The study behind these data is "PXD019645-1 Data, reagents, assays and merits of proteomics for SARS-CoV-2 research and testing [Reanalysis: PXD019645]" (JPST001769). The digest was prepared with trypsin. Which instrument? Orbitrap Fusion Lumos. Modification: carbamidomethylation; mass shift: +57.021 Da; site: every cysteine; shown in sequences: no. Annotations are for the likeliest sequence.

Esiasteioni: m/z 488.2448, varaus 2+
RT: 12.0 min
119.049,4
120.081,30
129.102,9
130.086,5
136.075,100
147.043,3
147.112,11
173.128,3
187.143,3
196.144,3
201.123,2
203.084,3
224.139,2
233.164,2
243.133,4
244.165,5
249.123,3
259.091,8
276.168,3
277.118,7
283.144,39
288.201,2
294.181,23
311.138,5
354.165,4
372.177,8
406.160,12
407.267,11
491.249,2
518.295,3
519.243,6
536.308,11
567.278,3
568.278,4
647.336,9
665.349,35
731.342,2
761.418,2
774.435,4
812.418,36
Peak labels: y1+ (147.112), y2+ (294.181), y3+ (407.267), y4+ (536.308), y5+ (665.349), y6+ (812.418), b2+ (311.138), y1-H2O+ (129.102), y1-NH3+ (130.086), y2-H2O+ (276.168), y4-H2O+ (518.295), y5-H2O+ (647.336), a2+ (283.144), internal EL (243.133), internal FE-CO (249.123), internal EE (259.091), internal FE (277.118), internal EEL-H2O (354.165), internal EEL (372.177), internal FEE (406.160), internal FEEL (519.243), Imm-F (120.081), Imm-Y (136.075)
Candidate sequences:
1. YFEELFK	99%
Modifications: none; Theoretical neutral mass: 974.4749 Da; Mass error: +0.1 ppm; Matched intensity: 89%; Backbone bonds with an ion: 6 of 6; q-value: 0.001; Order not shown by the fragments: none